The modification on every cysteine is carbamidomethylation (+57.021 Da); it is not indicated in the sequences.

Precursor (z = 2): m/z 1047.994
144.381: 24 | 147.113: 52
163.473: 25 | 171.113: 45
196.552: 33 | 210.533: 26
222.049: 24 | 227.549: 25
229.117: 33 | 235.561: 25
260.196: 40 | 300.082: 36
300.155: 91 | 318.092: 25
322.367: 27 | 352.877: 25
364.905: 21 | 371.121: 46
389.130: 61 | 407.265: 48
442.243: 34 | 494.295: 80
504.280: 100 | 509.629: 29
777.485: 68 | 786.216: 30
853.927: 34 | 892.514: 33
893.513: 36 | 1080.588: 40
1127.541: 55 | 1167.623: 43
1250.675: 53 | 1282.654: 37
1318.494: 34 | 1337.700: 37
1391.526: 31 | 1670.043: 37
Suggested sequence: DDSAVTSHDSSTN(deam)GLISFLK
Conf.: 99%
Mods: deamidation on N13 | Chemical formula: C88H139N23O36 | Calculated monoisotopic mass: 2093.9753 Da | Bonds covered: 11 of 19 | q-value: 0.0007 | Protein: Glucose-6-phosphate isomerase (GPI, A0A671TJT3) | Residues: 543-562 | Order not fixed by the main ion series: D1-S3, V5-H8, S11-T12, G14-I16
Peak labels:
y1: 147.113
internal-AV: 171.113
y2: 260.196
b3-H2O: 300.082
b3: 318.092
b4-H2O: 371.121
b4: 389.130
y3: 407.265
y4: 494.295
y7: 777.485
y16^2+: 853.927
y8: 892.514
y8 13C: 893.513
y10: 1080.588
y11: 1167.623
y12: 1282.654
b13: 1318.494

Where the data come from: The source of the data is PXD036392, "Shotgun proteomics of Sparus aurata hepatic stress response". Taxonomy: Sparus aurata. Protease used: trypsin. Which instrument? Q Exactive.